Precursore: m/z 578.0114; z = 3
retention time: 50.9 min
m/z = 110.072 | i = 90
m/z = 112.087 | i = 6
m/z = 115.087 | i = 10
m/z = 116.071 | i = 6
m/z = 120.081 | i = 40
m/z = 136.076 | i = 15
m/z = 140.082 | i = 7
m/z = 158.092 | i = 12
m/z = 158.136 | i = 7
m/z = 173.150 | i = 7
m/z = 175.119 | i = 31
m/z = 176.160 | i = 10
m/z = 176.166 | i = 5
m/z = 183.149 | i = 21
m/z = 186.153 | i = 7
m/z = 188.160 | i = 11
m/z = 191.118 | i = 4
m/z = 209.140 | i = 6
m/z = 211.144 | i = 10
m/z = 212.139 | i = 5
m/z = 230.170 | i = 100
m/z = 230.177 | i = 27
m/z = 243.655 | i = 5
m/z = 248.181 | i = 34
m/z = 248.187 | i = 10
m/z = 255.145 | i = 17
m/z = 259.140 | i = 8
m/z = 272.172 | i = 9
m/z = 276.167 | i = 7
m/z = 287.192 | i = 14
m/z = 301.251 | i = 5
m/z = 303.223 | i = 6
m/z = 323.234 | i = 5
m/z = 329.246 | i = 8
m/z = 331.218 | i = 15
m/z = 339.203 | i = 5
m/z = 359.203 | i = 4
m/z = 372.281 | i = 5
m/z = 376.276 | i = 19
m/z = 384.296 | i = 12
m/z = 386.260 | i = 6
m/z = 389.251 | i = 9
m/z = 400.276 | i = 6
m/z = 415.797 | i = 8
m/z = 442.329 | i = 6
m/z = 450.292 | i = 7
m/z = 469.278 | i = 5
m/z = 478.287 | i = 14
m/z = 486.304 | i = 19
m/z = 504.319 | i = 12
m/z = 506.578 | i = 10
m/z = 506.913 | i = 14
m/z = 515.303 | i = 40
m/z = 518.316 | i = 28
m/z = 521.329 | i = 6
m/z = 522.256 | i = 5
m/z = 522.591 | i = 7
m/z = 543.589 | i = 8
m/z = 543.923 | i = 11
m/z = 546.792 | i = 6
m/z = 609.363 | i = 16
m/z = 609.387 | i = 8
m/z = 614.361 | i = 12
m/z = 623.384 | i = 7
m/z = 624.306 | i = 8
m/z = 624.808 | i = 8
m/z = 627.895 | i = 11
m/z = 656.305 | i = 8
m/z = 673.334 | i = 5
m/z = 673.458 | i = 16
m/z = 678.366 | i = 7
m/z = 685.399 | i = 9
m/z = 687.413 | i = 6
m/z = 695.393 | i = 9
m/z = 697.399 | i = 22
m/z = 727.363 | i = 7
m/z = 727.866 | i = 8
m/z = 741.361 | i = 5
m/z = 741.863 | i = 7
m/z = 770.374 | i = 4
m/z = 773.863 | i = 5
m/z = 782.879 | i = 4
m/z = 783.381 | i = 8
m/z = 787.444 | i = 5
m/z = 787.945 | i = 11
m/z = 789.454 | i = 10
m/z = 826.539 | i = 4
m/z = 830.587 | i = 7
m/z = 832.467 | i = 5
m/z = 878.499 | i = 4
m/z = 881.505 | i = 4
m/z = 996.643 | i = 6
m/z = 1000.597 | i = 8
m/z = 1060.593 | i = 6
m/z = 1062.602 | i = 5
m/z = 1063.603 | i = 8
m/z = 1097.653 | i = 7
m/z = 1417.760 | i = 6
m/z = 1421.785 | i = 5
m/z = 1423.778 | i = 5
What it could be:
- (+229.16)-GLDYK(+229.16)PIQSPR (99%)
Monoisotopic mass: 1731.0085 Da | Cleavages seen: 9 of 10 | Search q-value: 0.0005 | Observed mass: 1731.012 Da
Marked peaks: immonium R-NH3 (112.087), immonium Y (136.076), y1-NH3 (158.092), y1 (175.119), intact tag (230.170), y2-NH3 (255.145), y2 (272.172), b1 (287.192), internal-PIQ (339.203), y3 (359.203), a2 (372.281), b2 (400.276), b3 (515.303), b5^2 (518.316), y8^2 (609.363), b7^2 (623.384), b4 (678.366), b8^2 (687.413), y6 (697.399)

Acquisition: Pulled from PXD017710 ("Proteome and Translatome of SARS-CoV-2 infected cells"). The sample was taken from Homo sapiens. Sample details: run type: fraction series; material: cells; fraction: 6. Digest: trypsin. For these measurements the instrument was Q Exactive HF and fragmentation was done by HCD.